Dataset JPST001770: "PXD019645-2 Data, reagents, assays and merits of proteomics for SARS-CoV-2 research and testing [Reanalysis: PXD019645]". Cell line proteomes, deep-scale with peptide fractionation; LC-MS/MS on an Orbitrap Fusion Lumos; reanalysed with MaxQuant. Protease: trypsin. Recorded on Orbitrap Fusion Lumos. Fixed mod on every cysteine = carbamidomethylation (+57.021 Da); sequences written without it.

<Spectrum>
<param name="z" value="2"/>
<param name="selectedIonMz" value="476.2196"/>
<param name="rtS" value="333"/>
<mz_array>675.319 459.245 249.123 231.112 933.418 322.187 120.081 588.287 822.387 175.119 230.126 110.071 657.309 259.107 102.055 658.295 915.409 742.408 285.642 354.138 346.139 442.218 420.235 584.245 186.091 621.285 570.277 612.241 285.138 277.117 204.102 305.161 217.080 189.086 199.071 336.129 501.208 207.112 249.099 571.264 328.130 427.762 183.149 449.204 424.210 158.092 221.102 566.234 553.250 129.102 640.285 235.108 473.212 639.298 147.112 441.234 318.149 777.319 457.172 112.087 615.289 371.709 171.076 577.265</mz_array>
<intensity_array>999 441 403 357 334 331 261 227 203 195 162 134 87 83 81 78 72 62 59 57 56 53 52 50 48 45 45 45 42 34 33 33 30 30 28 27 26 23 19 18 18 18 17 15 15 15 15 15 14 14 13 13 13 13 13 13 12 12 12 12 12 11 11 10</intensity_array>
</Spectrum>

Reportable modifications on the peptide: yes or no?
None to report.

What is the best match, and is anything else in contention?
EFSEHFR
ID confidence: very high

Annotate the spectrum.
102.06 -> a1 | 110.07 -> H immonium | 112.09 -> R-NH3 immonium | 120.08 -> F immonium | 158.09 -> y1-NH3 | 175.12 -> y1 | 189.09 -> internal SE-CO | 199.07 -> internal SE-H2O | 207.11 -> internal FS-CO | 217.08 -> internal SE | 235.11 -> internal FS | 249.12 -> a2 | 259.11 -> b2-H2O | 277.12 -> b2 | 285.64 -> y4-H2O++ | 305.16 -> y2-NH3 | 322.19 -> y2 | 336.13 -> internal SEH-H2O | 346.14 -> b3-H2O | 354.14 -> internal SEH | 441.23 -> y3-H2O | 442.22 -> y3-NH3 | 459.25 -> y3 | 501.21 -> internal FSEH | 570.28 -> y4-H2O | 571.26 -> y4-NH3 | 588.29 -> y4 | 612.24 -> b5-H2O | 657.31 -> y5-H2O | 658.30 -> y5-NH3 | 675.32 -> y5 | 777.32 -> b6 | 822.39 -> y6

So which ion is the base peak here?
The signal at m/z 675.319 corresponds to y5, namely the last 5 residues (SEHFR), charge 1+.

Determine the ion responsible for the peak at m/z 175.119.
mz=175.119; ion=y1; description=the last residue (R), charge 1+

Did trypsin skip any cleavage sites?
No.